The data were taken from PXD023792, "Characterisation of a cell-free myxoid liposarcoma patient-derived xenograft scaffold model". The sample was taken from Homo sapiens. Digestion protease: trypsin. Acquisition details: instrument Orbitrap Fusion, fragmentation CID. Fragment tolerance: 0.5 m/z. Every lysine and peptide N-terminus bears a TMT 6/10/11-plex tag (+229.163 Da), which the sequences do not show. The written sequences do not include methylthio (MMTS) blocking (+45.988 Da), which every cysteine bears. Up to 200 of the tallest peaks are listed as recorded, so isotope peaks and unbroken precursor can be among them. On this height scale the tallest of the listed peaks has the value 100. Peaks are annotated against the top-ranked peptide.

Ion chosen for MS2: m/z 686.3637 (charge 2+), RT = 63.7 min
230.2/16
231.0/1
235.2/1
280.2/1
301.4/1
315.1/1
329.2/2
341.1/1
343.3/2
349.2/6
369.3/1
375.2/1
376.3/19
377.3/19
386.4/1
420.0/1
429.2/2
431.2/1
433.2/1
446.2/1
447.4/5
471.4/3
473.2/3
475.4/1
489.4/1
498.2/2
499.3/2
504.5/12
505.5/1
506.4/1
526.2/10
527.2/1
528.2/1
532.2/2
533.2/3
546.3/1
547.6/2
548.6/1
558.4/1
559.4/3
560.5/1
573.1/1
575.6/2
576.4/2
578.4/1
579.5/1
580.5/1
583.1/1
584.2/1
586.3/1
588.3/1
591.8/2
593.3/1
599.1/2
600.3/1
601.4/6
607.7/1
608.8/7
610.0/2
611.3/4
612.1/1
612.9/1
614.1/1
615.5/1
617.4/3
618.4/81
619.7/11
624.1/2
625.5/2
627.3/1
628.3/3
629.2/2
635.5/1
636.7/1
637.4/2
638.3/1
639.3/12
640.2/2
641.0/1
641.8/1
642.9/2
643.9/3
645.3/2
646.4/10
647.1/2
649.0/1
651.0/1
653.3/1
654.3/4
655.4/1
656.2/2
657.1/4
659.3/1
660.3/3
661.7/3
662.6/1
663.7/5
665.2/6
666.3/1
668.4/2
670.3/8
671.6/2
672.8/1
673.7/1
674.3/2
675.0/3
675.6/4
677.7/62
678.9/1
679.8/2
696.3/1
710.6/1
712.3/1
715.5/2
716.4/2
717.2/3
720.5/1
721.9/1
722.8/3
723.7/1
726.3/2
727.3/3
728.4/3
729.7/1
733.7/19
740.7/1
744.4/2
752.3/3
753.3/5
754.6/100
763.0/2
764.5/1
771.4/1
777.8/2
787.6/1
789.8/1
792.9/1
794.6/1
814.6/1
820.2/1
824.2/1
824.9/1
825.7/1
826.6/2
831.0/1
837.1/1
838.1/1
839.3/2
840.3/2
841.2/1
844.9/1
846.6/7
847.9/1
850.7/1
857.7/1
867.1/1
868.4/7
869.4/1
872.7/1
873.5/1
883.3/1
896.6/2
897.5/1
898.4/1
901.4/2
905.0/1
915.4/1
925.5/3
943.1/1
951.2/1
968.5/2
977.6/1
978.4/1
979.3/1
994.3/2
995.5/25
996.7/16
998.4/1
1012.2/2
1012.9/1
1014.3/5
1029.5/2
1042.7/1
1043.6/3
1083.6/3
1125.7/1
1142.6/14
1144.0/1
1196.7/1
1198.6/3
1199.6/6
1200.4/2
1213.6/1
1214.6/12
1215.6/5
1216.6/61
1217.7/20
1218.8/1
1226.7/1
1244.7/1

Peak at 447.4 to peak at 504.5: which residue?
Peak-to-peak difference 57.1; matches glycine (G), residue mass 57.0.

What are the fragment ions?
| m/z | ion |
|---|---|
| 349.2 | a1+ |
| 376.3 | y1+ |
| 377.3 | b1+ |
| 447.4 | y2+ |
| 504.5 | y3+ |
| 505.5 | y3+ isotope |
| 526.2 | b2+ |
| 527.2 | b2+ isotope |
| 601.4 | y4-NH3+ |
| 611.3 | a3+ |
| 618.4 | y4+ |
| 639.3 | b3+ |
| 640.2 | b3+ isotope |
| 677.7 | parent-H2O++ |
| 715.5 | y5-H2O+ |
| 733.7 | y5+ |
| 754.6 | b4+ |
| 846.6 | y6+ |
| 868.4 | b5+ |
| 869.4 | b5+ isotope |
| 925.5 | b6+ |
| 995.5 | y7+ |
| 996.7 | y7+ isotope |

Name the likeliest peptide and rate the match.
FCLDNGAK, probability 0.99

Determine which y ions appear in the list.
y1, y2, y3, y4, y5, y6 and y7.

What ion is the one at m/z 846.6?
The peak at m/z 846.6 is assigned to y6+, which represents the last 6 residues (LDNGAK), charge 1+.

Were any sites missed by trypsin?
Count: 0.

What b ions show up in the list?
b1, b2, b3, b4, b5 and b6.